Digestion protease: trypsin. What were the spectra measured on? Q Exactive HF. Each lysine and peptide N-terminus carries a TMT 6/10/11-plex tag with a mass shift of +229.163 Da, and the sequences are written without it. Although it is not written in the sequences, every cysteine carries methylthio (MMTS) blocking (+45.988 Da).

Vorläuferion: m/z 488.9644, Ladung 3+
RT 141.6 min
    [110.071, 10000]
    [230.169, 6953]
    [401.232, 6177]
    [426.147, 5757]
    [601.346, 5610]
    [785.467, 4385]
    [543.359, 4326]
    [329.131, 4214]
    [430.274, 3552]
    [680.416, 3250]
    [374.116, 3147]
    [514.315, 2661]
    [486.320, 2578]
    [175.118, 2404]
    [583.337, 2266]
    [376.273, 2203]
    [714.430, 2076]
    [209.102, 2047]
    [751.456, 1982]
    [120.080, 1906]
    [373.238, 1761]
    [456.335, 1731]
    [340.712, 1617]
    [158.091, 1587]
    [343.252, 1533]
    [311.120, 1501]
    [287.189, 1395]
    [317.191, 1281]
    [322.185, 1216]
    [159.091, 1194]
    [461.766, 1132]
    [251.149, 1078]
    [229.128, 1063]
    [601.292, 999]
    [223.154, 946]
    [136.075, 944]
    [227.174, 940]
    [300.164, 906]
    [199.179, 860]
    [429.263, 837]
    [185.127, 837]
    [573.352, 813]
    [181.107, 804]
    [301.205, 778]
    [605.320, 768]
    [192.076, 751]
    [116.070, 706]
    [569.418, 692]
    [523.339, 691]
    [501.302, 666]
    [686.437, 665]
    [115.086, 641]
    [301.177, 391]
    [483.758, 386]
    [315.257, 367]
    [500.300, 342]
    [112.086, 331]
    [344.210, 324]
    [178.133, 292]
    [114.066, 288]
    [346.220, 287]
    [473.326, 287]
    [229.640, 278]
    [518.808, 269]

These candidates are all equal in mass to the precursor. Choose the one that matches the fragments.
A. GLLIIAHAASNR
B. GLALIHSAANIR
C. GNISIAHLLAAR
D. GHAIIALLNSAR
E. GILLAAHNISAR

C, namely GNISIAHLLAAR. The number of matched b and y ions is 2 for A, 2 for B, 14 for C, 3 for D and 2 for E.

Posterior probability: 99%
Ions assigned:
  110.071 Imm-H
  230.169 cleaved tag
  401.232 b2
  601.346 b4
  785.467 b6
  543.359 y5
  430.274 y4
  680.416 y6
  514.315 b3
  486.320 a3
  175.118 y1
  583.337 b4-H2O
  714.430 b5
  209.102 internal-AH
  751.456 y7
  373.238 a2
  340.712 y6++
  158.091 y1-NH3
  287.189 b1
  317.191 y3
  322.185 internal-IAH
  461.766 b7++
  251.149 internal-HL
  229.128 y2-NH3
  223.154 internal-HL-CO
  227.174 internal-LL
  300.164 y3-NH3
  199.179 internal-LL-CO
  185.127 internal-IA
  573.352 a4
  181.107 internal-AH-CO
  686.437 a5
  112.086 Imm-R-NH3